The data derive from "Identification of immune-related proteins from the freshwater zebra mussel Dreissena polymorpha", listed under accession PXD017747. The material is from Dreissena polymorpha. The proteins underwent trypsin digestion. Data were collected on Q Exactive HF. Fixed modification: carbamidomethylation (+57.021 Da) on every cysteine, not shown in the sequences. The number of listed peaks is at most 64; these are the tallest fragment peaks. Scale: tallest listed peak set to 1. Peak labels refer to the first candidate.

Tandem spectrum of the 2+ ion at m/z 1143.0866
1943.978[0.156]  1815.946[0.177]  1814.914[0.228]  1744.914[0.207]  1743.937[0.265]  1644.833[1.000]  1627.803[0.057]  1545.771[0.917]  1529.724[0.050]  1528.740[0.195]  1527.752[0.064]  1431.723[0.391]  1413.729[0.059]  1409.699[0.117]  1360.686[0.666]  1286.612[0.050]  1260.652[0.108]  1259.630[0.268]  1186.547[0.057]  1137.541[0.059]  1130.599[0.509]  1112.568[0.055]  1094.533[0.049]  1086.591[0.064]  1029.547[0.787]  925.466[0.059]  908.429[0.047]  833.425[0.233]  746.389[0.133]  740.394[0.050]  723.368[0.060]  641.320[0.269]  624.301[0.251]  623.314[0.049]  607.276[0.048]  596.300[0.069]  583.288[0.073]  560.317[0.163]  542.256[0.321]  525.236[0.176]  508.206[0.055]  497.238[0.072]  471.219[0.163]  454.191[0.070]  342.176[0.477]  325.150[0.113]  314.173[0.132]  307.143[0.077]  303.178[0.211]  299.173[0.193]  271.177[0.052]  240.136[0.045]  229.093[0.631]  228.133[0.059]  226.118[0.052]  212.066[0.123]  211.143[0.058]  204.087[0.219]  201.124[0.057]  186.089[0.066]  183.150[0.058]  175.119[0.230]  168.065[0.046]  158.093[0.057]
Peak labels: 175.119 y1 | 303.178 y3 | 560.317 y6 | 746.389 y7 | 833.425 y8 | 1029.547 y10 | 1130.599 y11 | 1259.630 y12 | 1360.686 y13 | 1431.723 y14 | 1545.771 y15 | 1644.833 y16 | 1943.978 y19 | 229.093 b2 | 342.176 b3 | 471.219 b4 | 542.256 b5 | 641.320 b6 | 740.394 b7 | 925.466 b9 | 158.093 y1-NH3 | 1527.752 y15-H2O | 1528.740 y15-NH3 | 1627.803 y16-NH3 | 212.066 b2-NH3 | 325.150 b3-NH3 | 454.191 b4-NH3 | 525.236 b5-NH3 | 623.314 b6-H2O | 624.301 b6-NH3 | 723.368 b7-NH3 | 1137.541 b11-H2O | 186.089 internal NA | 228.133 internal NI | 299.173 internal AVAG | 314.173 internal IEA
What it could be:
1. NNIEAVVNATETPVSWSAVAGR, 0.90
Mods: none
Theoretical neutral mass: 2284.1448 Da
Error: +6.1 ppm
Explained intensity: 79%
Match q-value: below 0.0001
Protein match: Methyltransferase domain-containing protein (DPMN_097580, A0A9D4LBD6)
Protein positions: 83-104
Protein's organism: Dreissena polymorpha
Precursor neutral mass: 2284.159 Da
Residues whose order the peaks leave open: P13-V14, S17-V19, A20-G21